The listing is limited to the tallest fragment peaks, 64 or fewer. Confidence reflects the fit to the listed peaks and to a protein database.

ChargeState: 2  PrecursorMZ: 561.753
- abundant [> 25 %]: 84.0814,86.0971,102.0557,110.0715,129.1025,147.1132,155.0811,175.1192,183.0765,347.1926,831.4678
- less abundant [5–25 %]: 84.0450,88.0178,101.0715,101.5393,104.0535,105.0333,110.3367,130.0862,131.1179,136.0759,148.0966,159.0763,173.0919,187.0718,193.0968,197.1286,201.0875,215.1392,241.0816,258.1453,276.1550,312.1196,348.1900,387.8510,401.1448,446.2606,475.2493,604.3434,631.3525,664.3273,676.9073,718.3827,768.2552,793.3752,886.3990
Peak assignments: 84.0450: imm(E-H2O), 84.0814: imm(K-NH3), 102.0557: a1, 104.0535: imm(M), 129.1025: y1-H2O, 130.0862: y1-NH3, 147.1132: y1, 173.0919: a2, 183.0765: b2-H2O, 201.0875: b2, 258.1453: y2-H2O, 276.1550: y2, 312.1196: b3-H2O, 347.1926: y3, 446.2606: y4, 664.3273: y6, 793.3752: y7
Candidate peptides:
- EAEESMVAEK [confident, 99%]
Mods: none; Formula: C45H75N11O20S; Calculated monoisotopic mass: 1121.4911 Da; Share of listed intensity explained: 53%; Order not fixed by the main ion series: E1-A2, S5-M6

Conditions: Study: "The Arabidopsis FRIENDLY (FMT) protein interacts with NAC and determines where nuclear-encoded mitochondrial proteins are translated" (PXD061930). Sample source (organism): Arabidopsis thaliana. The sample: material: seedlings; time: 8 days growth, 6 h biotin labelling; medium: liquid medium; extract: streptavidin-purified biotinylated proteins, on-bead trypsin digest. Proteins were digested with trypsin. These spectra were measured on Q Exactive Plus.